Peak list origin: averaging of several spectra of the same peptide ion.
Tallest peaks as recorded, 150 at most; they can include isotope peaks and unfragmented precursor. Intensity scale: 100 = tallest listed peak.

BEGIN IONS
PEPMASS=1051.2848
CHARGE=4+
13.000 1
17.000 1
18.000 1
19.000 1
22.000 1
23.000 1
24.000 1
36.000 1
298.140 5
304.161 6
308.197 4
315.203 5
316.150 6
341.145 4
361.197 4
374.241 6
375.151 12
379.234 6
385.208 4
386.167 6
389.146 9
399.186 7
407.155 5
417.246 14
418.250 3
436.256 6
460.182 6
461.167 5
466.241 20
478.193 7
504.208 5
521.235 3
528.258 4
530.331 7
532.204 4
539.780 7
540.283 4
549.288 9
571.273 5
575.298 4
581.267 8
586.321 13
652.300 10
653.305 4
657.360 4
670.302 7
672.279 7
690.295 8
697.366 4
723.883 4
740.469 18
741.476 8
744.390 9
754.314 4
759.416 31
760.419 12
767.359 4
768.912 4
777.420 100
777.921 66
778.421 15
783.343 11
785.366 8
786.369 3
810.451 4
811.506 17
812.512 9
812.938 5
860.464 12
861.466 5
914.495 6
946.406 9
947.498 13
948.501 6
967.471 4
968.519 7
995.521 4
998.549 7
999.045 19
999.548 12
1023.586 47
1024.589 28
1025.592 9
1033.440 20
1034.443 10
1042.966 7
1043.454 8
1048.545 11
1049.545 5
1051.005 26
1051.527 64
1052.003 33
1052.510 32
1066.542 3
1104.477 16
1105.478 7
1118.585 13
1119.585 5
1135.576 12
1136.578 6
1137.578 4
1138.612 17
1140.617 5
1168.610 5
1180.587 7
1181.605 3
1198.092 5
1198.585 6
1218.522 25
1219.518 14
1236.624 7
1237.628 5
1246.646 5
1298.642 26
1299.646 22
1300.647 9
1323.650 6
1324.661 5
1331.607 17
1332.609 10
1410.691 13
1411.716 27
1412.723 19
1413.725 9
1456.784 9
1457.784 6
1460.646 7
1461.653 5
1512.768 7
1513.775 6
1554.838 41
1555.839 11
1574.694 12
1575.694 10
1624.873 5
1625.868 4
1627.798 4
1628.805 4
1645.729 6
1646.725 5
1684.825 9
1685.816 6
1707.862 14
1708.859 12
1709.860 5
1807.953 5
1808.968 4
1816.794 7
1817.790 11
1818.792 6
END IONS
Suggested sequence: MLPNN(+0.98)KPAATTVTAPVTVPTASTTEPTVSSTSTSTPISTWR, probability 50%; alternatively MLPN(+0.98)NKPAATTVTAPVTVPTASTTEPTVSSTSTSTPISTWR, probability 40%
The fragments leave the site open.
Annotated peaks under the best match: 361.197 y(2), 549.288 y(4), 697.366 b(14)-18^2, 759.416 y(6), 760.419 y(6) isotope, 860.464 y(7), 861.466 y(7) isotope, 947.498 y(8), 948.501 y(8) isotope, 1048.545 y(9), 1049.545 y(9) isotope, 1135.576 y(10), 1136.578 y(10) isotope, 1137.578 y(10) 2nd isotope, 1198.092 y(23)^2, 1198.585 y(23)^2 isotope, 1236.624 y(11), 1237.628 y(11) isotope, 1323.650 y(12), 1324.661 y(12) isotope, 1410.691 y(13), 1411.716 b(14), 1412.723 b(14) isotope, 1413.725 b(14) 2nd isotope, 1707.862 y(16), 1708.859 y(16) isotope, 1709.860 y(16) 2nd isotope, 1807.953 b(18), 1808.968 b(18) isotope

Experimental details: The sample comes from Escherichia coli. Fragmentation by HCD.